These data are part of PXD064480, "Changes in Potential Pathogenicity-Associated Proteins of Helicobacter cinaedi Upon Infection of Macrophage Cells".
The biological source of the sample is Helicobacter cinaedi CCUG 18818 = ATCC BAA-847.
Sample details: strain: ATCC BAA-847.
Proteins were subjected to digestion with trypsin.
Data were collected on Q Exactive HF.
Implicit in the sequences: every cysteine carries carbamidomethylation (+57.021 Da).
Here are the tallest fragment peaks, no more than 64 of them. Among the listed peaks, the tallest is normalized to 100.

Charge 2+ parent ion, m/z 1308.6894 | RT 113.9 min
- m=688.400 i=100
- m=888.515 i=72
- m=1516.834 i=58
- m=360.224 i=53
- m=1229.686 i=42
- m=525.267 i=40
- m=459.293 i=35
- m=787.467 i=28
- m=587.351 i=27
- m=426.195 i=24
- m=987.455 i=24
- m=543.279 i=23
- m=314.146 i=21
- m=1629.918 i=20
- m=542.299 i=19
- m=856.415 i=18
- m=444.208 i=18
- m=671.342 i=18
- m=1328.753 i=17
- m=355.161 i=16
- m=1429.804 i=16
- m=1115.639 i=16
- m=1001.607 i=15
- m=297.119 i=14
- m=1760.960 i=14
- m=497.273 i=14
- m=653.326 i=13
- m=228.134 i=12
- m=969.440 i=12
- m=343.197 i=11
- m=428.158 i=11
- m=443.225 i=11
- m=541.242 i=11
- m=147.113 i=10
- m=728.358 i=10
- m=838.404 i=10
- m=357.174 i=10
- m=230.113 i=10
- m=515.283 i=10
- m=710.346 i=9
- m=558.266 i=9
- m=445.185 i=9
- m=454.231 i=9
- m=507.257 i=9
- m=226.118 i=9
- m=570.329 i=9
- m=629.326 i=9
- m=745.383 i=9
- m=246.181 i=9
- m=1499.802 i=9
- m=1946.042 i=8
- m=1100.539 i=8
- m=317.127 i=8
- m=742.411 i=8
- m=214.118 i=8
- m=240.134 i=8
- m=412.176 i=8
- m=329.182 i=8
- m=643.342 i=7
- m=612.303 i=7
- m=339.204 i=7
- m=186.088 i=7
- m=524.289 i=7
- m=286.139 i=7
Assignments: y1 (147.113) | int(QG) (186.088) | int(VN) (214.118) | int(VQ) (228.134) | int(TQ) (230.113) | y2 (246.181) | int(DLG) (286.139) | int(QGQ) (314.146) | int(GQM) (317.127) | a4 (329.182) | y3-NH3 (343.197) | b4 (357.174) | y3 (360.224) | b5-H2O (426.195) | int(NNIT) (443.225) | b5 (444.208) | int(QGQM) (445.185) | y4 (459.293) | a6 (515.283) | b6-H2O (525.267) | b6 (543.279) | y5-NH3 (570.329) | y5 (587.351) | a7 (643.342) | b7-H2O (653.326) | b7 (671.342) | y6 (688.400) | b8-H2O (710.346) | b8 (728.358) | y7 (787.467) | b9-H2O (838.404) | b9 (856.415) | y8 (888.515) | b10-H2O (969.440) | b10 (987.455) | y9 (1001.607) | b11 (1100.539) | y10 (1115.639) | y11 (1229.686) | y12 (1328.753) | y13 (1429.804) | y14-NH3 (1499.802) | y14 (1516.834) | y15 (1629.918) | y16 (1760.960) | y18 (1946.042)
Match: ADLGSVQGQMISTVNNITVTQVNVK (confident)
Modified residues: none
Chemical formula: C110H190N32O39S
Monoisotopic mass: 2615.3589 Da
Backbone bonds with an ion: 21 of 24
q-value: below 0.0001
Organism: Helicobacter cinaedi
Residues the ladder does not order: A1-G4